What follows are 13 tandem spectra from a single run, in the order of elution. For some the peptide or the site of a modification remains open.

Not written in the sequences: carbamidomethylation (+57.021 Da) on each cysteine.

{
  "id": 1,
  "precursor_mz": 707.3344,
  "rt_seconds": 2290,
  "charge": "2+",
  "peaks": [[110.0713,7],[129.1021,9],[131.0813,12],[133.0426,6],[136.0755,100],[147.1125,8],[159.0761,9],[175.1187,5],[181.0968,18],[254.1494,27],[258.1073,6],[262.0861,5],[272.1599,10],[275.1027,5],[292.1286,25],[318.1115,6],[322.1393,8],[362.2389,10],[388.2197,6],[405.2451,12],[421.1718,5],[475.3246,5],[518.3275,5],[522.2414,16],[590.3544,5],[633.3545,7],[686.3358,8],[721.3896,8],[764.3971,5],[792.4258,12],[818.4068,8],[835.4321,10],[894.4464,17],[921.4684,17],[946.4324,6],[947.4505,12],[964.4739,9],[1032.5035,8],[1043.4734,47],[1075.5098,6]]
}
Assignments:
129.1021 y1-H2O
131.0813 a2
136.0755 immonium Y
147.1125 y1
159.0761 b2
258.1073 int. QE
292.1286 int. YQ
318.1115 int. AMD
322.1393 b3
388.2197 y3-NH3
405.2451 y3
421.1718 int. YQE
518.3275 y4
633.3545 y5
764.3971 y6
818.4068 y7-NH3
835.4321 y7
947.4505 y8-NH3
964.4739 y8
1075.5098 y9-NH3
Call: SAYQEAMDISK[Carbamyl]K (prob. 85%) / anything else (prob. 15%)
Calculated mass: 1412.6606 Da
Matched intensity: 52%
Backbone bonds with an ion: 9 of 11
Neutral mass: 1412.654 Da

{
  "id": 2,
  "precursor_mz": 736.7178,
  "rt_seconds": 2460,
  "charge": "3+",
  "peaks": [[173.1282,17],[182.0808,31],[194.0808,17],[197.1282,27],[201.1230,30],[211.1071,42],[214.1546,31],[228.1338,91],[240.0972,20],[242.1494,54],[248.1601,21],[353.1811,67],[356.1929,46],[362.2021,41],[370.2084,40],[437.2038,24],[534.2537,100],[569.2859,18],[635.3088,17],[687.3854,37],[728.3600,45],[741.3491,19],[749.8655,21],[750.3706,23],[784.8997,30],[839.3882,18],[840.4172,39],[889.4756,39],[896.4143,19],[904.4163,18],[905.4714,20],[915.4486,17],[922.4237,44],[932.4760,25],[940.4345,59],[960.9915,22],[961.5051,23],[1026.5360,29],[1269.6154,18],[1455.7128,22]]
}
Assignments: none made
Call: not identified
Neutral mass: 2207.132 Da

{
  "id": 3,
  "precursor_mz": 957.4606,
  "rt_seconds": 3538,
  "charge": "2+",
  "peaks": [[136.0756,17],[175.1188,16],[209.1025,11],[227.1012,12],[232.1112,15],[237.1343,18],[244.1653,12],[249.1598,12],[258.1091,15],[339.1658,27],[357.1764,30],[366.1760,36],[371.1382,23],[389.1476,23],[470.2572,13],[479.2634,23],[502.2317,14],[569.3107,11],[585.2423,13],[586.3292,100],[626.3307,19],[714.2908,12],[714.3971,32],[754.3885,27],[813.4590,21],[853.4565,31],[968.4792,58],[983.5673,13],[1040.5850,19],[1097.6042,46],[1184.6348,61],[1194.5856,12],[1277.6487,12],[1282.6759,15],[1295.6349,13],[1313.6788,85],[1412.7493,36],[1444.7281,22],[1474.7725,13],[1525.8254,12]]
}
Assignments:
237.1343 b2
366.1760 b3
479.2634 b4
626.3307 b5
714.2908 int. PETEQE
754.3885 b6
853.4565 b7
968.4792 b8
1194.5856 b10
1295.6349 b11
Call: VHEIFQVDPETEQEIT (prob. 99%)
Calculated mass: 1912.9054 Da
Matched intensity: 25%
Backbone bonds with an ion: 9 of 15
Neutral mass: 1912.907 Da

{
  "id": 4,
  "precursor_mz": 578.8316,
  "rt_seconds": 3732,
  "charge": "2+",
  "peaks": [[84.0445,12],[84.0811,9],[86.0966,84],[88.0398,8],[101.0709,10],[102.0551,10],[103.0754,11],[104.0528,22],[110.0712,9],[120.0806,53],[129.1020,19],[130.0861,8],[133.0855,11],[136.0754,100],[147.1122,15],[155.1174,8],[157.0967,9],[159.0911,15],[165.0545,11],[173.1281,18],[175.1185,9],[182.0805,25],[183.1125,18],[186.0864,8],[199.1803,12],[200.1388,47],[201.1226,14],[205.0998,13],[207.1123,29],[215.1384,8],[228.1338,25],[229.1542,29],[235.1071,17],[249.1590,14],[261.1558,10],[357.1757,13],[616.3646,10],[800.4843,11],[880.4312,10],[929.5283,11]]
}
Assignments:
84.0445 immonium E-H2O
84.0811 immonium K-NH3
86.0966 immonium L/I
101.0709 immonium Q
102.0551 immonium E
129.1020 y1-H2O
130.0861 y1-NH3
147.1122 y1
200.1388 a2
228.1338 b2
357.1757 b3
616.3646 y5
800.4843 y7
880.4312 b8-NH3
929.5283 y8
Call: NLEAIVQEIK (prob. 70%) / anything else (prob. 30%)
Neutral mass: 1155.649 Da

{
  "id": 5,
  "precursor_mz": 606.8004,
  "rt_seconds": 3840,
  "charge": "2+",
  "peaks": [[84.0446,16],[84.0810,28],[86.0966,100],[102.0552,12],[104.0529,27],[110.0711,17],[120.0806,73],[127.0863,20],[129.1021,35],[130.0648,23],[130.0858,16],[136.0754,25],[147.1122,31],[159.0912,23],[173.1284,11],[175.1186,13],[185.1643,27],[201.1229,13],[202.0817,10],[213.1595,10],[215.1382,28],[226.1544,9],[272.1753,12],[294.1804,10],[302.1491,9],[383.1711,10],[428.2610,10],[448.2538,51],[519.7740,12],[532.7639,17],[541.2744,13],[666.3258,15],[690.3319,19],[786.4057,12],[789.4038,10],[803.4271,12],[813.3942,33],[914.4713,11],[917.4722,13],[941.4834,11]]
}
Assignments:
84.0810 immonium K-NH3
104.0529 immonium M
120.0806 immonium F
129.1021 y1-H2O
130.0858 y1-NH3
147.1122 y1
294.1804 y2
302.1491 int. PGF
383.1711 b6++
448.2538 y4
519.7740 y9++
666.3258 y6
813.3942 y7
941.4834 y8
Call: [Carbamyl]-MPKFSMPGFK (prob. 75%) / MPK[Carbamyl]FSMPGFK (prob. 10%) / anything else (prob. 15%)
Positional isomers that this scan does not fully resolve.
Neutral mass: 1211.586 Da

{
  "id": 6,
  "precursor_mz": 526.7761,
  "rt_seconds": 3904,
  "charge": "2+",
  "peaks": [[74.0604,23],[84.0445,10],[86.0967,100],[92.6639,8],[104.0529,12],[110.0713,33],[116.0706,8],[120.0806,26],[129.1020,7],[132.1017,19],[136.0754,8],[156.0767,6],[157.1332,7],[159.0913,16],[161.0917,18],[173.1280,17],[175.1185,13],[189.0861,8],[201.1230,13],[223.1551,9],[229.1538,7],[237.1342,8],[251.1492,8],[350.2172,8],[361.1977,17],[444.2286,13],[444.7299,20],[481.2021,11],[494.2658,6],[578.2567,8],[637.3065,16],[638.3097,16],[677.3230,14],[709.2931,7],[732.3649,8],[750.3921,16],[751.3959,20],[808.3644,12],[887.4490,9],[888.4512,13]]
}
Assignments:
86.0967 immonium L/I
104.0529 immonium M
110.0713 immonium H
132.1017 y1
481.2021 int. HDLD
578.2567 int. PHDLD
677.3230 b6
709.2931 int. PHDLDM
808.3644 b7
Call: VPHDLDMLL (prob. 60%) / anything else (prob. 40%)
Neutral mass: 1051.538 Da

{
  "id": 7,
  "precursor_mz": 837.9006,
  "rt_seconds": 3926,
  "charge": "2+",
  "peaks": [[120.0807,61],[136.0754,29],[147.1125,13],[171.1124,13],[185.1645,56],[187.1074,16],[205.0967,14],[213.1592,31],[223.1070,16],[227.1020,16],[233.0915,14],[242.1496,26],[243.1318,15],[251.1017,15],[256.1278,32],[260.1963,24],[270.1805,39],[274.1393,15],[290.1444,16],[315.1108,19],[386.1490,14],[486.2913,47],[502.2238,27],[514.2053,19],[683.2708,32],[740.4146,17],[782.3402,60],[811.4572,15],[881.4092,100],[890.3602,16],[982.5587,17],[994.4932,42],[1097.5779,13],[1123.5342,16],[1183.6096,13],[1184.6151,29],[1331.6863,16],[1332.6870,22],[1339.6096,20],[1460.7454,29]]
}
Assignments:
120.0807 immonium F
171.1124 y2-H2O
683.2708 b7
782.3402 b8
881.4092 b9
994.4932 b10
1123.5342 b11
1339.6096 b13
Call: ASQHGSDVVIETDFGL (prob. 90%)
Calculated mass: 1673.7897 Da
Matched intensity: 33%
Backbone bonds with an ion: 6 of 15
Neutral mass: 1673.787 Da

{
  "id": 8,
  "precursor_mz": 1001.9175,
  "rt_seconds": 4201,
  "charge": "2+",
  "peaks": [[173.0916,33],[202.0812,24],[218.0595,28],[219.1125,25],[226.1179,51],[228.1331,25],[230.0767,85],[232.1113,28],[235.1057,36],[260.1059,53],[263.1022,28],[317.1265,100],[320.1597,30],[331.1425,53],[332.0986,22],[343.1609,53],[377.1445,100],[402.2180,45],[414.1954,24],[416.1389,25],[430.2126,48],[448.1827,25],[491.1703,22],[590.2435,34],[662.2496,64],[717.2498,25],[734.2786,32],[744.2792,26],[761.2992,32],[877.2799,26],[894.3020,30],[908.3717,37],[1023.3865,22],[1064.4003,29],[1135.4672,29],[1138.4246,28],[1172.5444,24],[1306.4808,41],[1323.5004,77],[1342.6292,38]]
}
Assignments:
173.0916 y2-H2O
232.1113 a2
260.1059 b2
317.1265 b3
320.1597 y3-H2O
331.1425 int. CGL
332.0986 int. CGN
343.1609 int. IND
377.1445 int. NFD
402.2180 a4
414.1954 int. DNAI
416.1389 int. DDNA
430.2126 b4
448.1827 int. NDFA
491.1703 int. CGLC
590.2435 b5
744.2792 b7-NH3
761.2992 b7
908.3717 b8
1023.3865 b9
1138.4246 b10
1306.4808 b12-NH3
1323.5004 b12
Call: VCGLCGNFDDNAINDFAT (prob. 99%)
Calculated mass: 2001.8197 Da
Matched intensity: 62%
Backbone bonds with an ion: 9 of 17
Neutral mass: 2001.820 Da

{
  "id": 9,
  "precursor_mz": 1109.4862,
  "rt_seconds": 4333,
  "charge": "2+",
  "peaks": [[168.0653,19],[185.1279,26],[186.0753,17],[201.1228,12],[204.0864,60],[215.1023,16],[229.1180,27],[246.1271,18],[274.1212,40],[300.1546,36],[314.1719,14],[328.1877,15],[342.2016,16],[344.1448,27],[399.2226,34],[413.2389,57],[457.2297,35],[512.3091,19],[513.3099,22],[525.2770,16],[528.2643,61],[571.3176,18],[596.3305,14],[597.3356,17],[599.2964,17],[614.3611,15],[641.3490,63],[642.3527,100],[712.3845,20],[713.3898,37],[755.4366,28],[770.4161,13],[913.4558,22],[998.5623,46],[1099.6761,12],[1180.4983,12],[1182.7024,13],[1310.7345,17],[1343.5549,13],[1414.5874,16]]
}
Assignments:
246.1271 a2
274.1212 b2
1180.4983 y11
1343.5549 y12
1414.5874 y13
Call: LCLGTCVAYGDGHFITFDGD (prob. 60%) / anything else (prob. 40%)
Neutral mass: 2216.958 Da

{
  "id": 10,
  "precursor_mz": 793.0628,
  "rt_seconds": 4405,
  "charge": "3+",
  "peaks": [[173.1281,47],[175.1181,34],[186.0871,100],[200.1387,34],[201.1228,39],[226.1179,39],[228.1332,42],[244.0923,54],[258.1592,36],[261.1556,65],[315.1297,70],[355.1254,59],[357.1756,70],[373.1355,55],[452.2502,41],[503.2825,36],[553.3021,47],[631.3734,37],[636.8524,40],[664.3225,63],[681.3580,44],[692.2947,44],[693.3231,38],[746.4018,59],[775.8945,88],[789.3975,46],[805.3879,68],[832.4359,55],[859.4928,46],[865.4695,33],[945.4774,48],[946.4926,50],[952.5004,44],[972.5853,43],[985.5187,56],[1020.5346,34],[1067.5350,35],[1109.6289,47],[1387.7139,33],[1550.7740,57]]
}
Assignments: none made
Call: unknown
Neutral mass: 2376.167 Da

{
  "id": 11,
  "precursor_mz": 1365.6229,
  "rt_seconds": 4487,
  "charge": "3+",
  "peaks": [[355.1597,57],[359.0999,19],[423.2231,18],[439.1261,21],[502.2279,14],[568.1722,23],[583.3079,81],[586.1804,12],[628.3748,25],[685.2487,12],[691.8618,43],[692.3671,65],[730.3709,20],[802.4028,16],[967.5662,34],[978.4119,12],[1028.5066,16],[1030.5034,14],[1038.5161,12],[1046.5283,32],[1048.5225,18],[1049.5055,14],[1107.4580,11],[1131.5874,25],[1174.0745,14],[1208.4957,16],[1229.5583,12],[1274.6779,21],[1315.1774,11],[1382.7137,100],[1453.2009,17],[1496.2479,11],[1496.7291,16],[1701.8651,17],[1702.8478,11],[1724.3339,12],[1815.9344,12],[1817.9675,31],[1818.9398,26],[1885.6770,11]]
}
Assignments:
359.0999 b3-H2O
628.3748 y6
691.8618 y13++
692.3671 y13++ M+1
967.5662 y9
1038.5161 y19++
1382.7137 y13
1453.2009 y27++
1701.8651 y16
1724.3339 y33++
Call: DTCVGDSGGPLMCDGVLQ[Deamidated]GVTSWGYVPCGTPNKPSVAVR (prob. 30%) / DTCVGDSGGPLMCDGVLQGVTSWGYVPCGTPNKPSVAVR at M+1 (prob. 10%) / anything else (prob. 60%)
Deamidation and a 13C precursor both add about 1 Da.
Neutral mass: 4093.847 Da

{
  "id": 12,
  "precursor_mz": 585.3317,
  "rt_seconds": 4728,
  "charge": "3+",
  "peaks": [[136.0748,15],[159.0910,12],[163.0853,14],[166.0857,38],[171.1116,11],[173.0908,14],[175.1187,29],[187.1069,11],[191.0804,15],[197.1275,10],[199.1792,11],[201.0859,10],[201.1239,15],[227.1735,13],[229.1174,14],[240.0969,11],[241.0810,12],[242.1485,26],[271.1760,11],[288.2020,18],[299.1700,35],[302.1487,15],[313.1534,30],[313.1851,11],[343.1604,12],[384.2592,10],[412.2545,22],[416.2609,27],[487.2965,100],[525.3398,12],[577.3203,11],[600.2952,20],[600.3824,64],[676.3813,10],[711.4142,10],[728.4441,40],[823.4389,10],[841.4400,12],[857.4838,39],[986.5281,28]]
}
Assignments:
171.1116 int. GL
175.1187 y1
187.1069 int. SV
199.1792 int. LI-CO
201.1239 int. VE-CO
227.1735 int. LI
229.1174 int. VE
242.1485 b2
271.1760 a3
288.2020 y2
299.1700 b3
313.1851 int. QLA
384.2592 a4
412.2545 b4
416.2609 y3
487.2965 y4
525.3398 b5
600.3824 y5
711.4142 y6-NH3
728.4441 y6
857.4838 y7
986.5281 y8
Call: IQGLIGSVEEQLAQLR (prob. 99%)
Calculated mass: 1752.9734 Da
Matched intensity: 67%
Backbone bonds with an ion: 12 of 15
Neutral mass: 1752.973 Da

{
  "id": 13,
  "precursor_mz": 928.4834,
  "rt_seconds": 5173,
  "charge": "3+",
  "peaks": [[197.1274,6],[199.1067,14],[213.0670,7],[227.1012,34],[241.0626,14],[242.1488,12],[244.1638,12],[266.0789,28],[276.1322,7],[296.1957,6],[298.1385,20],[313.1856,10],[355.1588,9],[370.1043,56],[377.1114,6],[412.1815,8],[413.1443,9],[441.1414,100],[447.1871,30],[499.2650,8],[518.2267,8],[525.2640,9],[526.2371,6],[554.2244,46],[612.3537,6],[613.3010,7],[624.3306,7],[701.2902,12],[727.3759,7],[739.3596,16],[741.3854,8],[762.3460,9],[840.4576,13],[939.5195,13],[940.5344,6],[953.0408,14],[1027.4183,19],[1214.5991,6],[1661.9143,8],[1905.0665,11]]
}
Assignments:
313.1856 b3
447.1871 y4
499.2650 b4
518.2267 y5
612.3537 b5
613.3010 y6-H2O
741.3854 b6
840.4576 b7
939.5195 b8
Call: IAQWLEVVPEQGIVDLSFQLAPEAM (prob. 90%)
Calculated mass: 2782.4252 Da
Matched intensity: 16%
Backbone bonds with an ion: 8 of 24
Neutral mass: 2782.428 Da

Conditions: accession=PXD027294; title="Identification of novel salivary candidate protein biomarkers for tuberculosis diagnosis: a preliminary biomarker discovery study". Sample source (organism): Homo sapiens. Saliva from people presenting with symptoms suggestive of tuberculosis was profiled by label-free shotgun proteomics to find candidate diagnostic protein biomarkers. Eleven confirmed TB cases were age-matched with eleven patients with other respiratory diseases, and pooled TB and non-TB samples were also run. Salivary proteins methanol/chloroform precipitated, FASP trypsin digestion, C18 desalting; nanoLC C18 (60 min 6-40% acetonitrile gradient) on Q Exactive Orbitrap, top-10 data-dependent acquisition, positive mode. The sample: material: saliva. Digested with trypsin. Instrument: Q Exactive (fragmentation by HCD).